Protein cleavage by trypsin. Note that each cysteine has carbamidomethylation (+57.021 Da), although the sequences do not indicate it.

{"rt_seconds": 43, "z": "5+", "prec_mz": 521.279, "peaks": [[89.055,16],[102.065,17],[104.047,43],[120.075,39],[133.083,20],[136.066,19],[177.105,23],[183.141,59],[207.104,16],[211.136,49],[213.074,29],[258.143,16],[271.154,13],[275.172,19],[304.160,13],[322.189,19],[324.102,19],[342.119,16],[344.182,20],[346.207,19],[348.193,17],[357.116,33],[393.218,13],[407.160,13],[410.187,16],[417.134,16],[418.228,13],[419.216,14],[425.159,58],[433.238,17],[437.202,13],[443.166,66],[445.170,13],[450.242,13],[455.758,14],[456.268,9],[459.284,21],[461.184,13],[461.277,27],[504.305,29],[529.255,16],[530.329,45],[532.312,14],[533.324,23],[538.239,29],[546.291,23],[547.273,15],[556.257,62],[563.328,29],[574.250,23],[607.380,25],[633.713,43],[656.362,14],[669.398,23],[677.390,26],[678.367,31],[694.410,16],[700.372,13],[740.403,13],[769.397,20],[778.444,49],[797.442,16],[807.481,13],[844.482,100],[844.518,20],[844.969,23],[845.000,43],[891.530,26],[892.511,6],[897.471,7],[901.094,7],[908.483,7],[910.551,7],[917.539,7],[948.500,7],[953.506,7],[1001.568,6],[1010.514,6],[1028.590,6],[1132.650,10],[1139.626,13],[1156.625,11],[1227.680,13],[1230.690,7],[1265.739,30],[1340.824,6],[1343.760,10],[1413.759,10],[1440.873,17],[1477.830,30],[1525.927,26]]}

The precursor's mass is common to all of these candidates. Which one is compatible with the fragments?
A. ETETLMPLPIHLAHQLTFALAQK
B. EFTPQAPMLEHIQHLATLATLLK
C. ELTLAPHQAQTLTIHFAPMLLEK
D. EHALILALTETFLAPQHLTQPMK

ETETLMPLPIHLAHQLTFALAQK, choice A. Ion types: b and y; matched: 13 for A, 0 for B, 1 for C and 1 for D.

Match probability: 99%
Fragment matches:
844.482  y15(2+)
556.257  b5-H2O
778.444  y7
530.329  y5
1477.830  y13
563.328  y15(3+)
891.530  y8
677.390  y6
459.284  y4
344.182  int ETL
322.189  int HLA
275.172  y2
346.207  y3
258.143  y2-NH3
1227.680  y11
450.242  int LAHQ
461.184  b4
1139.626  y10-NH3
1156.625  y10
892.511  y16-NH3(2+)
1001.568  y9-H2O